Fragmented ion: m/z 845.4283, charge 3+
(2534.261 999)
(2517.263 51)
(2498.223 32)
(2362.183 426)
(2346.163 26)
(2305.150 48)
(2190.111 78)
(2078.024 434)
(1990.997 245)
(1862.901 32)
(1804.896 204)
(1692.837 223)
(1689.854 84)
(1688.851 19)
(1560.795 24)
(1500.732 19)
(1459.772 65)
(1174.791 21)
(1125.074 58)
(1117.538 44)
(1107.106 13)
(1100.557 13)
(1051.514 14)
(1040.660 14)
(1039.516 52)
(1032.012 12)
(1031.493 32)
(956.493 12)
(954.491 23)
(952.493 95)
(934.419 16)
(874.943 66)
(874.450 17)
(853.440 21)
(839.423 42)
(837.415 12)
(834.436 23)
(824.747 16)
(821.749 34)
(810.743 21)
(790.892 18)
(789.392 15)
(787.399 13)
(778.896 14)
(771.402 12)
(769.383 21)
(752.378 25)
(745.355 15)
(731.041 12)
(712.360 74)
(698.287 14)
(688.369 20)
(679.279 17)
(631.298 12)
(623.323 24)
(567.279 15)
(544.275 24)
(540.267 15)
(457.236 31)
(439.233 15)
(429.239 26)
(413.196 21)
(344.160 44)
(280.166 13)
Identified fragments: y7 752.378 | y8 853.440 | y9 954.491 | y10 1117.538 | y11 2+ 623.323 | y13 1459.772 | y17 2+ 874.450 | y18 1804.896 | y19 2+ 952.493 | y20 1990.997 | y21 2078.024 | y21 2+ 1039.516 | y24 2305.150 | y25 2362.183 | y26 3+ 821.749 | b5 344.160 | b6 457.236 | b7 544.275 | b8 631.298 | b10 787.399 | b18 2+ 790.892 | y16-NH3 2+ 837.415 | b6-H2O 439.233 | b9-H2O 712.360 | b10-H2O 769.383 | precursor-H2O 3+ 839.423 | precursor 2534.261
Candidates: {"ATGGGLSSVGGGSSTIKYTTTSSSSRK": "very high"}
Modifications: none
Share of listed intensity explained: 73%
Backbone bonds with an ion: 15 of 26
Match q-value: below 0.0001
Measured neutral mass: 2533.263 Da

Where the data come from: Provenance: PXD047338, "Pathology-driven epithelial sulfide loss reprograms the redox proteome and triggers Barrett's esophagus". The sample under study is from Homo sapiens. Experimental condition: material: esophageal biopsy. The peptides result from digestion with trypsin. Instrument = timsTOF Pro 2.